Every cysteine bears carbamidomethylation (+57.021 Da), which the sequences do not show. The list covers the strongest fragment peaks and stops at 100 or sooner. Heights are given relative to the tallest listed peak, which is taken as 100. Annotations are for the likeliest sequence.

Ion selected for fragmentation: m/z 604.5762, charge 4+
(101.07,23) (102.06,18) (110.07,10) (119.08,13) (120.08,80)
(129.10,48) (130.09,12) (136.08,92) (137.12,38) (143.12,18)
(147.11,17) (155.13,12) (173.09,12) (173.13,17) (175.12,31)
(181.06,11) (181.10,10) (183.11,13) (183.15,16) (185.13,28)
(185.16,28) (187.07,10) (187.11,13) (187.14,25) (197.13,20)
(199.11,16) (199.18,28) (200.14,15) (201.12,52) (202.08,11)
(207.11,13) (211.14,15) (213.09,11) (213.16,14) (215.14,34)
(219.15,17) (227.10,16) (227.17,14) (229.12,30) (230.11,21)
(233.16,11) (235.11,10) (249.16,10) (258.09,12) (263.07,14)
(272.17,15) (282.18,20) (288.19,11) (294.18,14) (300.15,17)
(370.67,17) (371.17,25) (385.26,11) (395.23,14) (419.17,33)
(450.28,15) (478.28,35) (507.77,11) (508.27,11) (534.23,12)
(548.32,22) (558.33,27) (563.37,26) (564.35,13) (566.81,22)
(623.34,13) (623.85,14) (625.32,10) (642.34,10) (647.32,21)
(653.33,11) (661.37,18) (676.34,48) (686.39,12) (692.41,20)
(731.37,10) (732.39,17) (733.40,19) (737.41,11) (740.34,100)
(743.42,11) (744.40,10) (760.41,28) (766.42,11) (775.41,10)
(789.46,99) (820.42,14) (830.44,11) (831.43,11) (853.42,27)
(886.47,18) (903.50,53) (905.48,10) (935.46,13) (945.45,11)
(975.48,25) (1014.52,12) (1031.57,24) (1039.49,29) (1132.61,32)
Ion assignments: b6-H2O at 740.34, y6 at 789.46, imm(F) at 120.08, y7 at 903.50, y1-H2O at 129.10, b4-H2O at 478.28, internal RM[Oxidation]D at 419.17, y9 at 1132.61, b9-H2O at 1039.49, b7-H2O at 853.42, y4 at 563.37, y8 at 1031.57, imm(Q) at 101.07, y9++ at 566.81, y5 at 692.41, y7-NH3 at 886.47, a1 at 102.06, b6-H2O++ at 370.67, internal DLA at 300.15, y1 at 147.11, a2 at 199.11, b2 at 227.10, y3 at 450.28, y10++ at 623.34, y1-NH3 at 130.09, y8-NH3 at 1014.52, y8-NH3++ isotope at 508.27, y12++ at 737.41, y8-NH3++ at 507.77, b11++ at 642.34, b5-H2O at 625.32
Best candidate: EPLRM[Oxidation]DLADLLTQNPELFRK (confidence 99%)
Chemical formula: C106H175N29O33S
Monoisotopic mass: 2414.2628 Da
Order taken from the database: E1-P2, L3-A8, D9-L10, F18-R19

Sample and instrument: Biological source: Homo sapiens. Experimental condition: material: breast tumour tissue (FFPE) spiked with super-SILAC mix. Proteins were digested with trypsin. These are HCD spectra.